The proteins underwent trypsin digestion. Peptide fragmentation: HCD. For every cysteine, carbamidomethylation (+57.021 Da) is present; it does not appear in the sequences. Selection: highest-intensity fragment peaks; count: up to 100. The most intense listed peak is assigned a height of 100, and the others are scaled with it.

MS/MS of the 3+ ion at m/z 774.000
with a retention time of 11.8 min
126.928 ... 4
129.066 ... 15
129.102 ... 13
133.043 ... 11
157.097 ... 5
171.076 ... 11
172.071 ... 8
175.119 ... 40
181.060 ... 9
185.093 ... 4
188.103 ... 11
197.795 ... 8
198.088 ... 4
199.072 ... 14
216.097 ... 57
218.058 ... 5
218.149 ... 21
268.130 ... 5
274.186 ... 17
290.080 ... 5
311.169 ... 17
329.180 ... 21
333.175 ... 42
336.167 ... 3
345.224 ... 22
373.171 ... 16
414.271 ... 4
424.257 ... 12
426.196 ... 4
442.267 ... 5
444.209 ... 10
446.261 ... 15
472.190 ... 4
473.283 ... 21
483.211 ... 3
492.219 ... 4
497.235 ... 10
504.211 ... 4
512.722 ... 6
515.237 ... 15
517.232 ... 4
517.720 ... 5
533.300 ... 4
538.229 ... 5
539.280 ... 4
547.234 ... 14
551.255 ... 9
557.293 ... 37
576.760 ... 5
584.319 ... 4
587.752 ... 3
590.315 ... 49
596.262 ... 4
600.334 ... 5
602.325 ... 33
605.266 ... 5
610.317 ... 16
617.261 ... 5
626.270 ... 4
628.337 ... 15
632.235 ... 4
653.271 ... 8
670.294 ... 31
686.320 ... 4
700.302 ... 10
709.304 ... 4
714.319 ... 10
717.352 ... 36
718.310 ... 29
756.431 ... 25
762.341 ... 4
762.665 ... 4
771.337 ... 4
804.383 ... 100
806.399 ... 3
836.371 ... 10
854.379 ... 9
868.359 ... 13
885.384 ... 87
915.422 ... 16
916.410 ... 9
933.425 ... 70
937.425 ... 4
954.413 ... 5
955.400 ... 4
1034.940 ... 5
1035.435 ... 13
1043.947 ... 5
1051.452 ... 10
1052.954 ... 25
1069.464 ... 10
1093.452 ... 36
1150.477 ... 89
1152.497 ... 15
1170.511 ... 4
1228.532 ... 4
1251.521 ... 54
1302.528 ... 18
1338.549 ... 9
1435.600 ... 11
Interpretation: TNPTHYGNPSTGCESDEQAVR
Match confidence: confident
Calculated monoisotopic mass: 2318.9822 Da
Explained intensity: 65%
Annotated peaks: {"y(1)": 175.12, "y(2)": 274.19, "y(3)": 345.22, "y(4)": 473.28, "y(5)": 602.33, "y(6)": 717.35, "y(7)": 804.38, "y(8)": 933.43, "y(9)": 1093.45, "y(9)++": 547.23, "y(10)": 1150.48, "y(11)": 1251.52, "y(11)++": 626.27, "y(12)": 1338.55, "y(13)": 1435.60, "y(13)++": 718.31, "y(19)++": 1052.95, "b(2)": 216.10, "b(5)": 551.26, "b(6)": 714.32, "b(7)": 771.34, "b(8)": 885.38, "b(10)": 1069.46, "b(11)": 1170.51, "y(5)-H2O": 584.32, "y(8)-H2O": 915.42, "y(8)-NH3": 916.41, "y(9)-H2O++": 538.23, "y(11)-H2O++": 617.26, "y(13)-H2O++": 709.30, "y(19)-H2O++": 1043.95, "b(2)-H2O": 198.09, "b(2)-NH3": 199.07, "b(8)-NH3": 868.36, "b(9)-NH3++": 483.21, "b(10)-H2O": 1051.45, "b(11)-H2O": 1152.50, "b(11)-H2O++": 576.76, "b(12)-H2O++": 605.27, "a(2)": 188.10, "a(6)": 686.32, "int PS-CO": 157.10, "int GN": 172.07, "int PS": 185.09, "int GC": 218.06, "int CE": 290.08, "int PTH": 336.17, "int HYGN": 472.19, "int PSTGCE": 632.24, "int PTHYGN": 670.29, "immonium C(cam)": 133.04}